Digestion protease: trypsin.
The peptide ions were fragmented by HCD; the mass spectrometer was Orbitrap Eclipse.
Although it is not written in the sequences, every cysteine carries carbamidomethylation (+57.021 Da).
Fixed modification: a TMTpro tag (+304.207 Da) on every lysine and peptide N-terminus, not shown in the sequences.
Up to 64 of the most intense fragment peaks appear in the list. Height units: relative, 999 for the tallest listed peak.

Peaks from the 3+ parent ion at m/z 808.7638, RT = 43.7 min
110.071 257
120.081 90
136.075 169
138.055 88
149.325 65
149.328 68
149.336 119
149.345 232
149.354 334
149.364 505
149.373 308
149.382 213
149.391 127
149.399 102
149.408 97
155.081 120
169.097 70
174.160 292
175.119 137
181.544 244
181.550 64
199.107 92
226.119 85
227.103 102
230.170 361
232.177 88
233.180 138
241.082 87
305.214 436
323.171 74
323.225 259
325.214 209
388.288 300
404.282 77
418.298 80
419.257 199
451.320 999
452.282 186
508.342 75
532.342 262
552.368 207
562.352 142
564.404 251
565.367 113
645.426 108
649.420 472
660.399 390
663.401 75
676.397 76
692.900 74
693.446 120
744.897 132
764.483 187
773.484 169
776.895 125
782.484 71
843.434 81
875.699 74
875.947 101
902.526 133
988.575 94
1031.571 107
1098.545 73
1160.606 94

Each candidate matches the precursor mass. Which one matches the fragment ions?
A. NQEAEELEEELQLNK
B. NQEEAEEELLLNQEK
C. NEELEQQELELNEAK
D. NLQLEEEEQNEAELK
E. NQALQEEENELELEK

It's D: NLQLEEEEQNEAELK.

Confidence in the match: secure
Fragment ions:
whole tag	305.214
b_1	419.257
y_1	451.320
b_2	532.342
y_2	564.404
b_3	660.399
y_3	693.446
y_4	764.483
b_4	773.484
b_5	902.526
b_6	1031.571
b_7	1160.606